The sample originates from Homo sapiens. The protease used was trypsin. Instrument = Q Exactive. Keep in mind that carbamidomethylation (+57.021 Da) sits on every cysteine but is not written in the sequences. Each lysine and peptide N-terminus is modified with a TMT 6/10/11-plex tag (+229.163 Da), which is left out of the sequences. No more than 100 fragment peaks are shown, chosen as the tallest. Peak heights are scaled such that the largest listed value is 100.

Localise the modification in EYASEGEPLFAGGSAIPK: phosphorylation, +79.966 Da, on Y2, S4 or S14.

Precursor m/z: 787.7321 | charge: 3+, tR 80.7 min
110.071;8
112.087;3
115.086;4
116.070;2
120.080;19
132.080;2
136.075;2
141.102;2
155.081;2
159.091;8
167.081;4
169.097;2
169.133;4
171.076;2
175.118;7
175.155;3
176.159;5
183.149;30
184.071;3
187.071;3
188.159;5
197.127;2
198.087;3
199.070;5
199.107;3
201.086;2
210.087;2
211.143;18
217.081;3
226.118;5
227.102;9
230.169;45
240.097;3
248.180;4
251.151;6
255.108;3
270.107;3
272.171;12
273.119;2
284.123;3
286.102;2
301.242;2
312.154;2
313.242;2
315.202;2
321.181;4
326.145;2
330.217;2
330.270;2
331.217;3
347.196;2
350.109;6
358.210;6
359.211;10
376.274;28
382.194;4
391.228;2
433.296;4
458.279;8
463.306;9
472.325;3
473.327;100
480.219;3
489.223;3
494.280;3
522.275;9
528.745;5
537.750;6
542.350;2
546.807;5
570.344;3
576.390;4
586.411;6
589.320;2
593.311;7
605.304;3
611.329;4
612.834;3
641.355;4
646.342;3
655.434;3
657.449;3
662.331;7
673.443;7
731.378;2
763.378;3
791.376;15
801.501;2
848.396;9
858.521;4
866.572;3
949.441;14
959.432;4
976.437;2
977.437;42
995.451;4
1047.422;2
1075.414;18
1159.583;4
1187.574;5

Site = S4; peptide = EYAS[Phospho]EGEPLFAGGSAIPK. When tested against b2 at 522.275 and b3 at 593.311, the placement at S4 holds and the placement at Y2 does not. Evidence: y6 at 801.501, y7 at 858.521 and b7 at 1075.414. Fits S4. Does not fit S14.

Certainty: near certain, 99%
Peak labels:
120.08 imm(F)
136.08 imm(Y)
183.15 internal PL-CO
187.07 internal EG
199.11 internal EP-CO
211.14 internal PL
227.10 internal EP
230.17 tag ion
273.12 internal AGGS
284.12 internal GEP
331.22 a1
358.21 internal PLF
359.21 b1
376.27 y1
473.33 y2
494.28 a2
522.28 b2
586.41 y3
593.31 b3
657.45 y4
662.33 b4-H3PO4
791.38 b5-H3PO4
801.50 y6
848.40 b6-H3PO4
858.52 y7
977.44 b7-H3PO4
1047.42 a7
1075.41 b7
1187.57 b9-H3PO4